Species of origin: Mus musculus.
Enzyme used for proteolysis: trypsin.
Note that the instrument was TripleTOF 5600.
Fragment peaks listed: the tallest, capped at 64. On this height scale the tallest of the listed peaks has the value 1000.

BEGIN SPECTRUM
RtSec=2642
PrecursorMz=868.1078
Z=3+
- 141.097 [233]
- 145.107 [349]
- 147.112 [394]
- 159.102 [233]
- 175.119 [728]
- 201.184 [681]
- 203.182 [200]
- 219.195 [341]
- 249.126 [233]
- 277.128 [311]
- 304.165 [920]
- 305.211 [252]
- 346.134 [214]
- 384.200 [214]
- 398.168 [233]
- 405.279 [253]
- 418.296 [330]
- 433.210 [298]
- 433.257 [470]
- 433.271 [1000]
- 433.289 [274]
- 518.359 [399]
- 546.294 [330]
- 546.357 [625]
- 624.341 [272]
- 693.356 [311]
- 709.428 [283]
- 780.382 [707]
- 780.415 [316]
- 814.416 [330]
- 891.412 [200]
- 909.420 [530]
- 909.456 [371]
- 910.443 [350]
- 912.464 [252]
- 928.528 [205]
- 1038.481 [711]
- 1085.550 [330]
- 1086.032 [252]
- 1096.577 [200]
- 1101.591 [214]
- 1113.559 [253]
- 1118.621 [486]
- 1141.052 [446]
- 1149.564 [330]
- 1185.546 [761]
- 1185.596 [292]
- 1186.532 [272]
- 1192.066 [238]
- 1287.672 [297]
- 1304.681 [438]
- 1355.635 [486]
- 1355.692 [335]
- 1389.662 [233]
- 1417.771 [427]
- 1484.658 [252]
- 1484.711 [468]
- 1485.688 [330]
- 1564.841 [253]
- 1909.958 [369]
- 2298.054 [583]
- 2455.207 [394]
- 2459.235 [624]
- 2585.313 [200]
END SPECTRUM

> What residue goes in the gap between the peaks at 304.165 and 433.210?
The interval measures 129.045 and matches glutamate (E), residue mass 129.043.

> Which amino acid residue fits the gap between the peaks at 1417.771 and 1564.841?
Observed difference: 147.070. Matching residue: phenylalanine (F). Residue mass: 147.068.

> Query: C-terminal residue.
R (arginine).

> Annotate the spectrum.
175.119  y1
304.165  y2
305.211  intact tag
405.279  a1
433.210  y3
433.271  b1
518.359  a2
546.294  y4
546.357  b2
624.341  b8^2
693.356  y5
780.382  y6
891.412  y7-H2O
909.420  y7
1038.481  y8
1085.550  b16^2
1101.591  b7-NH3
1118.621  b7
1185.546  y9
1287.672  b9-NH3
1304.681  b9
1355.635  y11
1417.771  b10
1484.711  y12
1564.841  b11
1909.958  b14

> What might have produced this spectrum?
1) (+304.21)-QLPFRGDEGIFEESFIEER (99%)

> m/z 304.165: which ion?
The peak at m/z 304.165 is assigned to y2, which represents the last 2 residues (ER), charge 1+.